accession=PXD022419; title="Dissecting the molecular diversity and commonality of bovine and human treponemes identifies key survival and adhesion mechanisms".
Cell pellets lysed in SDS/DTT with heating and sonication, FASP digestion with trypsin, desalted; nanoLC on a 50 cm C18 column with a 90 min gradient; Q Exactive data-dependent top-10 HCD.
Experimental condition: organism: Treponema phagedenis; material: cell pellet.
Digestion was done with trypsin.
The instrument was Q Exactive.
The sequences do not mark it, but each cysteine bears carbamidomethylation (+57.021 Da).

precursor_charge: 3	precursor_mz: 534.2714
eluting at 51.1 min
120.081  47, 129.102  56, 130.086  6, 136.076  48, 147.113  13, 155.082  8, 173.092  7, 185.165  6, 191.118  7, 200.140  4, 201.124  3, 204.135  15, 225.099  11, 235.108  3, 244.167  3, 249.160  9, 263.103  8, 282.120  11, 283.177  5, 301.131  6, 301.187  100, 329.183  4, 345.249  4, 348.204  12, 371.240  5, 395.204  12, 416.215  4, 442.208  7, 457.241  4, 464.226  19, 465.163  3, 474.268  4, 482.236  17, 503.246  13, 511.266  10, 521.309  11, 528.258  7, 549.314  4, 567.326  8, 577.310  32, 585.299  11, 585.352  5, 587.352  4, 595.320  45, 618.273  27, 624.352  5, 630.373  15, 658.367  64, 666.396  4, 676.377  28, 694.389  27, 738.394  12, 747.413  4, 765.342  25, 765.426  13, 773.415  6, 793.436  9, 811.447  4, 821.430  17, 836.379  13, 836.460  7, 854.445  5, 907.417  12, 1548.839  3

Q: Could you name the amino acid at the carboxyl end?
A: That is lysine (K).

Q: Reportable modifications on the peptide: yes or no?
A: No modification to report.

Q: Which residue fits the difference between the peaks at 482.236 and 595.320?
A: A residue mass of 113.084, that of leucine or isoleucine (L/I), matches the observed gap of 113.084.

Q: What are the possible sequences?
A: SHGLSIVAAFDSDPGK - almost certain, 99%

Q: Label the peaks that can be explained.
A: y3 301.19 | y1-18 129.10 | imm. F 120.08 | b6 595.32 | b6-18 577.31 | b7-18 676.38 | y6 618.27 | b7 694.39 | y7 765.34 | b5-18 464.23 | b5 482.24 | y2 204.14 | y1 147.11 | y5 503.25 | b8 765.43 | y8 836.38 | y9 907.42 | b4 395.20 | b2 225.10 | b3 282.12 | int FD 263.10 | a6 567.33 | int PG 155.08 | b9 836.46 | y1-17 130.09 | y3-18 283.18 | b8-18 747.41 | y4 416.22 | a7 666.40 | int FD-28 235.11 | int FDSD 465.16 | int LS 201.12
Probably mixed in: NKLNDLEDALQQAK/3 at m/z 533.95, with y4 474.27 | b5 585.30 | y5 587.35 | y7 773.42